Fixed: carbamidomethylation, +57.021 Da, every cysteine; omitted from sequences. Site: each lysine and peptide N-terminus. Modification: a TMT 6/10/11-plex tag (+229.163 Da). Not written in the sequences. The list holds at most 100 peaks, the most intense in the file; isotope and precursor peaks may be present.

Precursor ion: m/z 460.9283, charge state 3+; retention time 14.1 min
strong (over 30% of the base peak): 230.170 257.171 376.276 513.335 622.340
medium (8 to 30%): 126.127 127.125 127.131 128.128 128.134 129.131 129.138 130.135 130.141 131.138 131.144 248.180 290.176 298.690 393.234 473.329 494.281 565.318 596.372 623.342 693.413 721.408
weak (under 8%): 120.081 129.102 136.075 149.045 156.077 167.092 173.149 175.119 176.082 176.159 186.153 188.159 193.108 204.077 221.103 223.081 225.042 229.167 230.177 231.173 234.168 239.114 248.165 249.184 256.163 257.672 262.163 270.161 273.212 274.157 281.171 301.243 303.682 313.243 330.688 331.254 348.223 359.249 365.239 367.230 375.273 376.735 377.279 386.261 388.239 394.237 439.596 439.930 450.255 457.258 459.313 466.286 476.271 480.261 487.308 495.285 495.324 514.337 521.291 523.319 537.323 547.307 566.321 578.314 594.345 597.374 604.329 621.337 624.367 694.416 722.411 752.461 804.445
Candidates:
- YTAGVM[Oxidation]HK, near certain
Molecular formula: C56[13C]8H103N13[15N]2O16S
Theoretical neutral mass: 1379.7637 Da
Backbone bonds with an ion: 7 of 7
Protein: Coiled-coil domain containing 85A (Ccdc85a, A0ABK0LS67)
Position in protein: 127-134
Species: Rattus norvegicus
Assigned peaks: 126.13 [reporter ion], 127.13 [reporter ion], 127.13 [reporter ion], 128.13 [reporter ion], 128.13 [reporter ion], 129.13 [reporter ion], 129.14 [reporter ion], 130.14 [reporter ion], 130.14 [reporter ion], 131.14 [reporter ion], 131.14 [reporter ion], 136.08 [imm. Y], 230.17 [tag ion], 231.17 [tag ion isotope], 257.17 [y(2)++], 257.67 [y(2)++ isotope], 298.69 [y(3)-CH4SO++], 330.69 [y(3)++], 359.25 [y(1)-NH3+], 365.24 [a(1)+], 376.28 [y(1)+], 377.28 [y(1)+ isotope], 393.23 [b(1)+], 394.24 [b(1)+ isotope], 439.60 [precursor-CH4SO+++], 439.93 [precursor-CH4SO+++ isotope], 466.29 [a(2)+], 476.27 [b(2)-H2O+], 494.28 [b(2)+], 495.29 [b(2)+ isotope], 495.32 [y(2)-H2O+], 513.34 [y(2)+], 514.34 [y(2)+ isotope], 537.32 [a(3)+], 547.31 [b(3)-H2O+], 565.32 [b(3)+], 566.32 [b(3)+ isotope], 594.35 [a(4)+], 596.37 [y(3)-CH4SO+], 597.37 [y(3)-CH4SO+ isotope], 604.33 [b(4)-H2O+], 622.34 [b(4)+], 623.34 [b(4)+ isotope], 693.41 [a(5)+], 694.42 [a(5)+ isotope], 721.41 [b(5)+], 722.41 [b(5)+ isotope], 752.46 [y(5)-CH4SO+], 804.45 [b(6)-CH4SO+]

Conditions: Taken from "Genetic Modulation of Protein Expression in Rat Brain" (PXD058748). The material is from Rattus norvegicus. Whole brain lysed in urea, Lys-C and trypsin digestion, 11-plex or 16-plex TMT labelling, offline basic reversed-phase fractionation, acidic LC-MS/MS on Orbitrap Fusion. Sample conditions: material: whole brain. Protease: trypsin. The peptide ions were fragmented by HCD; the mass spectrometer was Orbitrap Fusion.